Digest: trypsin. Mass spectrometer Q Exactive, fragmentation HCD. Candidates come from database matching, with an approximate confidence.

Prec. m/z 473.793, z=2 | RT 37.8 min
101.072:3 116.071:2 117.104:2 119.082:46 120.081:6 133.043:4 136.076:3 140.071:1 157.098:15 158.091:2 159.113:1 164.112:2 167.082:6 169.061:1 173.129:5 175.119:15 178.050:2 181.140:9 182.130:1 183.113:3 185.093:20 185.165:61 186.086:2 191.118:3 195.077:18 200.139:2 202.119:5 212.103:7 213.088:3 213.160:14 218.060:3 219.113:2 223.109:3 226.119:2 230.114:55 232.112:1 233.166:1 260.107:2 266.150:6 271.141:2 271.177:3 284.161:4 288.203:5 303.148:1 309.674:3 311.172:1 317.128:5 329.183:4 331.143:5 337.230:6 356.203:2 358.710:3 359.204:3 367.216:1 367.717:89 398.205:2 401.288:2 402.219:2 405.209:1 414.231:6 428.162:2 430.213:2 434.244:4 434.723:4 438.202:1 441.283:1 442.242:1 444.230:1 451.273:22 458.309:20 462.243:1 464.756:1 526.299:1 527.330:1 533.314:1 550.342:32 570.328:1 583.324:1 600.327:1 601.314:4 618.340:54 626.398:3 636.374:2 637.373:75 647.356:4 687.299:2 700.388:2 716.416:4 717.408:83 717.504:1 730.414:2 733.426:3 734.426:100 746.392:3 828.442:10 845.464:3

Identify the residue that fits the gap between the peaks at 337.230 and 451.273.
A difference of 114.043 is observed; it matches asparagine (N), residue mass 114.043.

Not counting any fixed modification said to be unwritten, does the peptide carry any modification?
Yes, a heavy SILAC label on R9.

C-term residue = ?
Arginine, R.

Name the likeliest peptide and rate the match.
LVPSVNGVR(+6)
Confidence: 0.99
Alternative assignments: none close

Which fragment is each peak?
y1 +R(+6) 181.14
y3 +GV 337.23
y4 +N 451.27
y5 +V 550.34
y6 +S 637.37
y7 +P 734.43
y7²⁺ 367.72
b2 +LV 213.16
y1-NH3 164.11
y4-NH3 434.24
y5-NH3 533.31
y7-H2O 716.42
y7-H2O²⁺ 358.71
y7-NH3²⁺ 359.20
a2 185.17
internal-GV 157.10
internal-PS-H2O 167.08
internal-PS 185.09
internal-VPS-H2O 266.15
internal-VNG 271.14
internal-VPS 284.16
internal-PSVN 398.21

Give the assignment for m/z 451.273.
m/z 451.273 is due to y4, that is, the last 4 residues (NGVR), charge 1+.

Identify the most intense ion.
At m/z 734.426: y7, corresponding to the last 7 residues (PSVNGVR), charge 1+.